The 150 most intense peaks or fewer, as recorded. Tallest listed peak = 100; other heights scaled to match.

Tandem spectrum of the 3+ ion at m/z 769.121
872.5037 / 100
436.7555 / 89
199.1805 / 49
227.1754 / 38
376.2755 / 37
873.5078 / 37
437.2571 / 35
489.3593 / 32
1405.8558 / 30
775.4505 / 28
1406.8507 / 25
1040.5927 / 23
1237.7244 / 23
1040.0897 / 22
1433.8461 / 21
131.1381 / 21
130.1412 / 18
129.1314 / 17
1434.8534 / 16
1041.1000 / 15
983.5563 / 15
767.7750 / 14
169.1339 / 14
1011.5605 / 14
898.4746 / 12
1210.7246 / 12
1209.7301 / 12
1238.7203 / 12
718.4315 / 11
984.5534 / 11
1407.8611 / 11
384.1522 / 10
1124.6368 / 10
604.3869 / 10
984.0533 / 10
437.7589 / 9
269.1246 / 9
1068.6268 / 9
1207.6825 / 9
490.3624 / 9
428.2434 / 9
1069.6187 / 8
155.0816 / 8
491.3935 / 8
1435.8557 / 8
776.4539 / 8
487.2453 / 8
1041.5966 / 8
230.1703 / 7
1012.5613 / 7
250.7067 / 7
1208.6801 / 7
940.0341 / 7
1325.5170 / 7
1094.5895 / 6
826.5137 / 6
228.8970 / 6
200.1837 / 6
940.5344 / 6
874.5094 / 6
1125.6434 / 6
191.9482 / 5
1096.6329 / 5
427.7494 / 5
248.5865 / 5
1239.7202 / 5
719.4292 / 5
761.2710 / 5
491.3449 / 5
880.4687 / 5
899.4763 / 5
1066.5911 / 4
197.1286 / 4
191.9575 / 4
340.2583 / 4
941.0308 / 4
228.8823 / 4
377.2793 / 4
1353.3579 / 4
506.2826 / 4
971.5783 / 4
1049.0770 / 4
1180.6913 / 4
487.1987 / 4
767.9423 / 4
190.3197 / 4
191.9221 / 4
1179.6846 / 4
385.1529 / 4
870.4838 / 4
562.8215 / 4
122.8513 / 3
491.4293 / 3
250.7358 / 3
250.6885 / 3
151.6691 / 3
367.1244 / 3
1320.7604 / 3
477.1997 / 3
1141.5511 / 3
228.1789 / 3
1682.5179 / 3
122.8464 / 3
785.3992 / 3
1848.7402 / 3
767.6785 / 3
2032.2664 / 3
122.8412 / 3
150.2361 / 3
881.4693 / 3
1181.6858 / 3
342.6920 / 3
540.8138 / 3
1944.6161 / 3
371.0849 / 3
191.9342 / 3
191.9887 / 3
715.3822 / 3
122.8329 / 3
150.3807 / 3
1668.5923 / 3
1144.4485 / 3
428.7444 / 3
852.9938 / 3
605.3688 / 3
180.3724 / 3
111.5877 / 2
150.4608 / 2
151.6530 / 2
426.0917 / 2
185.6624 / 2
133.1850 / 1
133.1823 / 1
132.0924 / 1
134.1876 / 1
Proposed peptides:
1) LILSSGVRPNSLPVPGNDLK[+229.1629], 99%
Modified residues: a TMT 6/10/11-plex tag on K20
Formula: C100[13C]4H178N27[15N]O30
Monoisotopic mass: 2304.3368 Da
Bonds covered: 14 of 19
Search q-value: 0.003
Observed mass: 2304.341 Da
Annotation: {"129.1314": "tag reporter", "130.1412": "tag reporter", "131.1381": "tag reporter", "155.0816": "internal PG", "169.1339": "internal PV-CO", "197.1286": "internal PV", "199.1805": "a2", "200.1837": "a2+i", "227.1754": "b2", "228.1789": "b2+i", "230.1703": "whole tag", "269.1246": "internal PGN", "340.2583": "b3", "376.2755": "y1", "377.2793": "y1+i", "384.1522": "internal PGND", "385.1529": "internal PGND+i", "427.7494": "y6-H2O²⁺", "428.2434": "y6-NH3²⁺", "428.7444": "y6-NH3²⁺+i", "436.7555": "y6²⁺", "437.2571": "y6²⁺+i", "437.7589": "y6²⁺+2i", "489.3593": "y2", "490.3624": "y2+i", "562.8215": "b11²⁺", "604.3869": "y3", "718.4315": "y4", "719.4292": "y4+i", "775.4505": "y5", "776.4539": "y5+i", "826.5137": "b8", "872.5037": "y6", "873.5078": "y6+i", "874.5094": "y6+2i", "940.0341": "y16²⁺", "940.5344": "y16²⁺+i", "941.0308": "y16²⁺+2i", "971.5783": "y7", "983.5563": "y17²⁺", "984.0533": "y17²⁺+i", "984.5534": "y17²⁺+2i", "1040.0897": "y18²⁺", "1040.5927": "y18²⁺+i", "1041.1000": "y18²⁺+2i", "1041.5966": "y18²⁺+3i", "1068.6268": "y8", "1096.6329": "y19²⁺", "1124.6368": "b11", "1125.6434": "b11+i", "1209.7301": "a12", "1210.7246": "a12+i", "1237.7244": "b12", "1238.7203": "b12+i", "1239.7202": "b12+2i", "1405.8558": "a14", "1406.8507": "a14+i", "1407.8611": "a14+2i", "1433.8461": "b14", "1434.8534": "b14+i", "1435.8557": "b14+2i"}

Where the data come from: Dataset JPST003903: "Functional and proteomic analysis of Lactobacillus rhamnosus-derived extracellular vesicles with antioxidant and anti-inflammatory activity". Species: Lacticaseibacillus rhamnosus. Experimental condition: strain: BS-Pro-8 (KCTC 15876BP); material: bacterial vesicles (extracellular vesicles and cell-derived vesicles, pooled); method: TMT 6-plex, nano-LC C18, Orbitrap Exploris 480; tmt channels: extracellular vesicles and cell-derived vesicles. Protein cleavage by trypsin. The peptide ions were fragmented by HCD.